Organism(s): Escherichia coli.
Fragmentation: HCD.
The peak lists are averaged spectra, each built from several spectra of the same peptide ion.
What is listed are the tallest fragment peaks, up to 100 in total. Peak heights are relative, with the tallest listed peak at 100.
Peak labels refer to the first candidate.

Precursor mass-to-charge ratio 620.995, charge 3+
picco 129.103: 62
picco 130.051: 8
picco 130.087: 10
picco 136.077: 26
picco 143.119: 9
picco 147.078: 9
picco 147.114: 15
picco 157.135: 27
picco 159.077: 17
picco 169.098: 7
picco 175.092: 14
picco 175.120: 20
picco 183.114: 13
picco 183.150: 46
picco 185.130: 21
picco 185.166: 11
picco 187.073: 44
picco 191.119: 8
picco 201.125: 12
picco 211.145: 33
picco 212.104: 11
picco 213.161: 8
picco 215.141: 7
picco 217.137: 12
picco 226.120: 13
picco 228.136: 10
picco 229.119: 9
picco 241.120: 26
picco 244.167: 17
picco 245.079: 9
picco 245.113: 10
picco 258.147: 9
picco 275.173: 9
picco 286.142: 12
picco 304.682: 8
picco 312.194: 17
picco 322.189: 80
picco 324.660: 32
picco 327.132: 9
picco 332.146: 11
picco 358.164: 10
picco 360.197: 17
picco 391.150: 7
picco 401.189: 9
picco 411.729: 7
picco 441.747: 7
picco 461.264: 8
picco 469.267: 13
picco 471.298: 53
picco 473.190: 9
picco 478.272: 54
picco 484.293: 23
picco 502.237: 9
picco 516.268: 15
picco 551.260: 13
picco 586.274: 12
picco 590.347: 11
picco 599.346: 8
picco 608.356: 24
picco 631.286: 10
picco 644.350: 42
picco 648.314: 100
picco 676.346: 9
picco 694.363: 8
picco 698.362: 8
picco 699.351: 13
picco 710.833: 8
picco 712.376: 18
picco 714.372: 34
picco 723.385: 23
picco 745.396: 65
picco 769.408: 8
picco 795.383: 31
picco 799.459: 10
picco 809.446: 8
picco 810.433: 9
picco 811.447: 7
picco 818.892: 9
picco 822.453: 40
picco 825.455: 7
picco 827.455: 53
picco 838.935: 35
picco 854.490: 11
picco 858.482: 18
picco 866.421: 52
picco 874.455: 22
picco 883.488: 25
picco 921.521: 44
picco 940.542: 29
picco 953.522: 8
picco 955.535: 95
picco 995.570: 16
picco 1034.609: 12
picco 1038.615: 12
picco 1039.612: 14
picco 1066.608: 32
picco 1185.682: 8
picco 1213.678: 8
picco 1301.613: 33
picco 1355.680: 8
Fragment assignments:
175.12	y1 +R
322.19	y2 +F
551.26	y4 +ND
648.31	y5 +P
324.66	y5²⁺
795.38	y6 +F
866.42	y7 +A
838.94	y14²⁺
874.46	y15²⁺ +A
185.13	b2 +LA
825.46	b7
441.75	b8²⁺ +G
995.57	b9 +I
1066.61	b10 +A
1213.68	b11 +F
631.29	y5-NH3
157.14	a2
1038.62	a10
1185.68	a11
327.13	int(PND)
1039.61	a10 13C
Call: LANLREQGIAFPNDFR (confidence 99%)
Modified residues: none | Chemical formula: C83H129N25O24 | Explained intensity: 27% | Bond coverage: 10 of 15 | Protein's organism: Escherichia coli | Residues the ladder does not order: N3-Q7, N13-D14